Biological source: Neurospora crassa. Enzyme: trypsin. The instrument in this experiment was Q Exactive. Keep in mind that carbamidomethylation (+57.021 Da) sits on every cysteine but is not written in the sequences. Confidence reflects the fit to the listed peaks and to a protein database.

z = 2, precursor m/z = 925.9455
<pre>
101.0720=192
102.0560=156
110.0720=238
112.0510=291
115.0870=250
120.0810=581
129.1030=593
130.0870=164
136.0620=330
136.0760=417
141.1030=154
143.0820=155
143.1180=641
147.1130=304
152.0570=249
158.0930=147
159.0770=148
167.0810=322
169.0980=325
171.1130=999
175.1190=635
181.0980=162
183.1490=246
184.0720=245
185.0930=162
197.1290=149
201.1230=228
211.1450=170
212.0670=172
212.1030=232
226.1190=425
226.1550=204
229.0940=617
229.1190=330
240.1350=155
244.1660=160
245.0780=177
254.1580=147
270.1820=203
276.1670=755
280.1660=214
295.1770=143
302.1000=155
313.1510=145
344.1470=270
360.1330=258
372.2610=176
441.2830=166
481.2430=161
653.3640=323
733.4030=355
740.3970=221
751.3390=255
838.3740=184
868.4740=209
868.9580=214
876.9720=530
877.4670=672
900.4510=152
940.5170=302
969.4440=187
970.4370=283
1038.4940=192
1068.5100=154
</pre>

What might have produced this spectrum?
{"AVVEDEGISLSPDS[Phospho]PKK": "high, 98%"}

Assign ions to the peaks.
immonium E 102.06
y1-H2O 129.10
y1-NH3 130.09
a2 143.12
y1 147.11
b2 171.11
b3 270.18
int. DEG 302.10
int. VED 344.15
y3 372.26
y4-H3PO4 441.28
y6-H3PO4 653.36
y7-H3PO4 740.40
y6 751.34
y7 838.37
y9-H3PO4 940.52
y9 1038.49

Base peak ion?
Identity of m/z 171.1130: b2 - the first 2 residues (AV), charge 1+.

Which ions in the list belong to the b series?
b2 and b3.